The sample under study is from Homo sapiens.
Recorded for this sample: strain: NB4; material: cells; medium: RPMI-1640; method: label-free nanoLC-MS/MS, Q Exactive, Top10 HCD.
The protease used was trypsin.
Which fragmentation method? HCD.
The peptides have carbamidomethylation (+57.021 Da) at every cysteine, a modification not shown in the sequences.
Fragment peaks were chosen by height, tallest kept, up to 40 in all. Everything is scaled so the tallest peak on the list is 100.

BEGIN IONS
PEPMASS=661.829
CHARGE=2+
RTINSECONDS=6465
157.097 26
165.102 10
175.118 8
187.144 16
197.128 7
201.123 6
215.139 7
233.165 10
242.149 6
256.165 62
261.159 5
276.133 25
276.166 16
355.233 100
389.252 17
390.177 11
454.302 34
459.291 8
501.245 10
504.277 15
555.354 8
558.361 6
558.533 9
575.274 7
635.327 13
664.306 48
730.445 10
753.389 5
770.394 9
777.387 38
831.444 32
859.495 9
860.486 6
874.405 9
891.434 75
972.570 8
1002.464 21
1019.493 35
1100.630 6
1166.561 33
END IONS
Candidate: [Carbamyl]-IFQNLCDITR (prob. 0.99)
PTMs: carbamylation on the N-terminus
From protein: Fanconi anemia group I protein (FANCI, Q9NVI1)
Protein positions: 870-879
Protein's organism: Homo sapiens
Precursor neutral mass: 1321.643 Da
Order not fixed by the main ion series: none
Fragment matches:
m/z 891.434: y7
m/z 664.306: y5
m/z 777.387: y6
m/z 1019.493: y8
m/z 1166.561: y9
m/z 157.097: b1
m/z 276.133: internal FQ
m/z 1002.464: y8-NH3
m/z 389.252: y3
m/z 276.166: y2
m/z 187.144: internal IT-CO
m/z 504.277: y4
m/z 390.177: internal FQN
m/z 501.245: y8-H2O 2+
m/z 874.405: y7-NH3
m/z 175.118: y1
m/z 215.139: internal IT
m/z 197.128: internal IT-H2O
m/z 575.274: y9-NH3 2+